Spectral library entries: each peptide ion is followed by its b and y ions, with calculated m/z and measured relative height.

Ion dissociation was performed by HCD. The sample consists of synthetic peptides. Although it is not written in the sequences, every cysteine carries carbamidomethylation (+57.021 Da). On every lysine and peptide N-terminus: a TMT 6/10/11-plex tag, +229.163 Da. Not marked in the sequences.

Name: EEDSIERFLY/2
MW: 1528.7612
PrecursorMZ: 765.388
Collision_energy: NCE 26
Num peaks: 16
182.081 3 y1
295.165 6 y2
359.213 11 b1
488.255 13 b2
544.775 33 b7^2+
598.335 19 y4
603.282 87 b3
618.309 16 b8^2+
674.851 74 b9^2+
690.314 7 b4
727.377 8 y5
803.398 21 b5
927.493 100 y7
932.441 32 b6
1042.520 19 y8
1171.563 13 y9

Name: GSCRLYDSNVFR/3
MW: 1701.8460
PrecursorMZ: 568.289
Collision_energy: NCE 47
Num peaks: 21
175.119 100 y1
287.192 16 b1
322.187 22 y2
345.681 25 b4^2+
374.224 41 b2
402.223 7 b5^2+
421.256 11 y3
483.755 7 b6^2+
507.256 4 y8^2+
534.254 23 b3
535.299 6 y4
541.269 73 b7^2+
584.785 14 b8^2+
622.331 65 y5
641.806 34 b9^2+
737.358 25 y6
900.421 17 y7
1013.505 9 y8
1081.530 3 b7
1168.562 2 b8
1282.605 1 b9

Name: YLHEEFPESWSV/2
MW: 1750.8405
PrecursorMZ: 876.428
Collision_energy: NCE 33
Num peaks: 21
118.086 2 y1
205.118 13 y2
391.198 6 y3
393.234 10 b1
478.230 2 y4
506.318 19 b2
524.769 83 b6^2+
573.295 24 b7^2+
637.816 46 b8^2+
643.377 25 b3
681.332 33 b9^2+
704.325 22 y6
772.419 28 b4
774.372 4 b10^2+
817.888 4 b11^2+
851.393 4 y7
901.462 72 b5
1048.530 100 b6
1145.583 2 b7
1274.625 11 b8
1361.657 10 b9

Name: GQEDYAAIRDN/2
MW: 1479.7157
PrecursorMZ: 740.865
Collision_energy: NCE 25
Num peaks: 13
248.088 4 y2
287.192 6 b1
404.189 5 y3
415.250 4 b2
544.293 10 b3
617.325 19 b9^2+
659.320 95 b4
674.838 100 b10^2+
822.410 78 y7
893.420 7 b6
937.437 6 y8
964.457 10 b7
1077.541 9 b8

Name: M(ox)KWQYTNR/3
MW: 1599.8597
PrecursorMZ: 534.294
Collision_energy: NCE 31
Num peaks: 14
175.119 100 y1
289.162 9 y2
367.735 21 b2^2+
377.206 12 b1
390.210 9 y3
460.775 21 b3^2+
524.804 56 b4^2+
553.273 26 y4
606.336 40 b5^2+
612.838 72 y7^2+
656.860 37 b6^2+
681.331 28 y5
713.881 70 b7^2+
867.411 35 y6

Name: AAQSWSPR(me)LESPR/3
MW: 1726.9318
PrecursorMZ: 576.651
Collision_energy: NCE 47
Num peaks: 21
175.119 68 y1
272.172 38 y2
301.207 61 b1
359.204 58 y3
372.244 75 b2
434.754 7 y7^2+
478.270 4 y8^2+
488.246 27 y4
500.303 100 b3
564.312 5 b8^2+
571.309 6 y9^2+
587.335 85 b4
601.330 42 y5
614.825 4 y10^2+
678.855 2 y11^2+
685.375 9 b10^2+
714.373 5 y12^2+
773.414 11 b5
777.417 5 b12^2+
860.446 11 b6
957.499 2 b7